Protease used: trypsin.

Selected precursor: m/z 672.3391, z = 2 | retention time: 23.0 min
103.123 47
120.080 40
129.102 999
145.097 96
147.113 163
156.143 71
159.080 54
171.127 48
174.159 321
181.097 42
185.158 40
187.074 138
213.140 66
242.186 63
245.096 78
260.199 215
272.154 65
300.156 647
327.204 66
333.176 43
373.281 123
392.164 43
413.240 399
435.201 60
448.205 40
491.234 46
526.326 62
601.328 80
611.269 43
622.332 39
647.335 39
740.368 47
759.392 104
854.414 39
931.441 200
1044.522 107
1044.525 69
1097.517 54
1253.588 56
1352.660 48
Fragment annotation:
y(5): 622.332
y(6): 759.392
y(8): 931.441
y(9): 1044.522
b(2): 187.074
b(3): 300.156
b(4): 413.240
immonium F: 120.080
Candidate sequences:
- DALLGDHSNFVR | high
Mass error: +0.5 ppm
Bond coverage: 5 of 11
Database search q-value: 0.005
Observed mass: 1342.664 Da
Order not fixed by the main ion series: D1-A2, G5-D6, S8-R12